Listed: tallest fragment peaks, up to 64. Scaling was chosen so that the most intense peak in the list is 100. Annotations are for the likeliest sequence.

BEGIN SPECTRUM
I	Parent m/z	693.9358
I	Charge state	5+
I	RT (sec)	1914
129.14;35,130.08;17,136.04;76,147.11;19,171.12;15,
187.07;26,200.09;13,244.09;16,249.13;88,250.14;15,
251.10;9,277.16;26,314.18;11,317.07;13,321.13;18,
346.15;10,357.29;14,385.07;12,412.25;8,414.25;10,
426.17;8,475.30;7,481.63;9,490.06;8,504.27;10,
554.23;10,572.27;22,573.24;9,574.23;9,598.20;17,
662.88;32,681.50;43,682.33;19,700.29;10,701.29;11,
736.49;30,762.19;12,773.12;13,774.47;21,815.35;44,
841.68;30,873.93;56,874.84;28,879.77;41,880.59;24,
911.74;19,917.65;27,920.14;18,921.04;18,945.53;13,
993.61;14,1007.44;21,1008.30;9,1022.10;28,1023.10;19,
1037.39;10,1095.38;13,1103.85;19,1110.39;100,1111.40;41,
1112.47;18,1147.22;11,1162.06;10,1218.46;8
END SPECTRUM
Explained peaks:
129.14,y(1)-H2O
136.04,imm Y
147.11,y(1)
171.12,b(2)
200.09,a(3)
346.15,y(3)
357.29,b(4)
475.30,y(4)
554.23,y(5)-H2O
572.27,y(5)
573.24,y(5) iso1
598.20,b(7)-H2O
662.88,y(18)^3
700.29,y(6)
774.47,y(21)^3
815.35,y(7)
841.68,y(23)^3
879.77,y(24)^3
920.14,y(17)^2
993.61,y(18)^2
1022.10,y(19)^2
1037.39,y(29)^3
1103.85,y(20)^2
1218.46,y(22)^2
Sequence: IGGETGTTINSNDYGFGGQKRPLDDGDQPEAKK
How sure: 99%
PTMs: none; Error: -0.5 ppm; Bonds covered: 16 of 32; Neutral mass: 3464.643 Da; Order not fixed by the main ion series: I1-G2, G3-E4, T5-I9, G17-G26, A31-K32

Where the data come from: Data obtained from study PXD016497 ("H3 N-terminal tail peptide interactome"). organism=Xenopus laevis. Recorded for this sample: material: egg extract; extract: biotinylated H3.3 N-terminal tail peptide pull-down, streptavidin beads. Digestion enzyme: trypsin. The spectra come from Orbitrap Fusion, and fragmentation was by HCD. MS2 resolution: low (0.5 m/z tolerance).